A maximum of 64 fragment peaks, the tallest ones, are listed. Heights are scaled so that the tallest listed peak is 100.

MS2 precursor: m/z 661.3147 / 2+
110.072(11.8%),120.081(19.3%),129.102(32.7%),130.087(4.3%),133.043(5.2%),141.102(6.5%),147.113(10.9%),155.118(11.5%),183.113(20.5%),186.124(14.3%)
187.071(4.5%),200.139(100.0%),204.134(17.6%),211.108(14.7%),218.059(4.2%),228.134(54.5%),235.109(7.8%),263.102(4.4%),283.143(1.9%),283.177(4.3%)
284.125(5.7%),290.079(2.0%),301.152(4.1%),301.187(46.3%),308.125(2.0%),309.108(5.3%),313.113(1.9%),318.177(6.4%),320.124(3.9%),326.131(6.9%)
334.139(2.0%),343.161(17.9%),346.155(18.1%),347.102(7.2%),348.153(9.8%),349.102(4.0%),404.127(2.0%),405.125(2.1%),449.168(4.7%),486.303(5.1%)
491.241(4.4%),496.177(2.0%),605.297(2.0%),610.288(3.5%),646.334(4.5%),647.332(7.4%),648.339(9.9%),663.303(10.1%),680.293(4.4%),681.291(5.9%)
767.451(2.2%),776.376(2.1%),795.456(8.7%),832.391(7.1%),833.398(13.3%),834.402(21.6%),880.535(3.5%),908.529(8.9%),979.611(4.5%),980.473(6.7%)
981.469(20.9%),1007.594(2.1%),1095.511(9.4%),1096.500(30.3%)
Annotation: {"147.11": "y1 +K", "204.13": "y2 +G", "301.19": "y3 +P", "486.30": "y5 +GK", "646.33": "y6 +C[+57.0215]", "832.39": "y8 +GE", "228.13": "b2 +NI", "343.16": "b3 +D", "129.10": "y1-H2O", "130.09": "y1-NH3", "186.12": "y2-H2O", "283.18": "y3-H2O", "211.11": "b2-NH3", "326.13": "b3-NH3", "200.14": "a2", "187.07": "internal GE", "218.06": "internal C[+57.0215]G", "235.11": "internal DF-CO", "263.10": "internal DF", "290.08": "internal EC[+57.0215]", "320.12": "internal DFG", "334.14": "internal FGE", "346.16": "internal C[+57.0215]GK", "347.10": "internal GEC[+57.0215]", "404.13": "internal GEC[+57.0215]G", "449.17": "internal DFGE", "120.08": "imm(F)", "133.04": "imm(C(cam))"}
ID: NIDFGEC[+57.0215]GKPGK
Confidence: low
Also possible: NLDFGEC[+57.0215]GKPGK, low
Mass alone cannot separate the I and L versions.
Measured neutral mass: 1320.615 Da

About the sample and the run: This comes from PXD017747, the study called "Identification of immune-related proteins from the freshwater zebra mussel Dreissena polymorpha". The origin of the sample is Dreissena polymorpha. The proteins had been digested by trypsin. Note that the instrument was Q Exactive HF.